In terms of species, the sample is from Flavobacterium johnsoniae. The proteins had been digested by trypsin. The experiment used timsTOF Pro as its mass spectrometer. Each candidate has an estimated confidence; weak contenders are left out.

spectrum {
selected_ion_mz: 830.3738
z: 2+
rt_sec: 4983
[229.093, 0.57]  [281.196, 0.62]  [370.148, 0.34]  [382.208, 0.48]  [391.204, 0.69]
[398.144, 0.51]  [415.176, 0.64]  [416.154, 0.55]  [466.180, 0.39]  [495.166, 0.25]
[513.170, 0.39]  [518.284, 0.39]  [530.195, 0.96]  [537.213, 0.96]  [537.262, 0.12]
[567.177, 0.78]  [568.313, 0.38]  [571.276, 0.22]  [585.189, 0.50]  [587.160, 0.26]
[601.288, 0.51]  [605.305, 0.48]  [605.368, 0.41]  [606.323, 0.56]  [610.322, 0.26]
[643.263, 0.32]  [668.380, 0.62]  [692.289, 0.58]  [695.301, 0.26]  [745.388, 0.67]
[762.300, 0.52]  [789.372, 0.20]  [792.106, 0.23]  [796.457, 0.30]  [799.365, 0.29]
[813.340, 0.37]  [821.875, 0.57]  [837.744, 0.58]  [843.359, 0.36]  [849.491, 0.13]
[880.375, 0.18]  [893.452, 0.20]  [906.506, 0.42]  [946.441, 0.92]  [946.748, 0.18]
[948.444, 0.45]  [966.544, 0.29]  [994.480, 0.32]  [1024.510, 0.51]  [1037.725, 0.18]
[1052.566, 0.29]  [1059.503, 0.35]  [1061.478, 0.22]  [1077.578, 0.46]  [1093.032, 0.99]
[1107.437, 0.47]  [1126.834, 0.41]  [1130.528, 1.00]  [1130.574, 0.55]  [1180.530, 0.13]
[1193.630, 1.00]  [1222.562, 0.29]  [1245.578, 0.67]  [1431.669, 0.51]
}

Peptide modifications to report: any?
The answer is no.

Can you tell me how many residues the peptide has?
It contains 13 residues.

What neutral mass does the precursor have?
The calculation (m/z − 1.00728) × 2 returns 1658.733 Da.

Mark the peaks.
b2 (229.093); b3-NH3 (398.144); b3 (415.176); int. NWD (416.154); b4-NH3 (513.170); b4 (530.195); y4 (537.262); y6 (799.365); precursor-NH3^2 (821.875); y7 (946.441); y8 (1059.503); y9 (1130.574); y10 (1245.578); y11 (1431.669)

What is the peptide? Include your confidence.
NNWDAIFDFFNEK
Match confidence: 99%
Close rivals: nothing close

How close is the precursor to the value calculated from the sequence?
The calculated m/z is 830.3755, so the error is -2.1 ppm.

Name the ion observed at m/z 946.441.
The peak at m/z 946.441 is y7: the last 7 residues (FDFFNEK), charge 1+.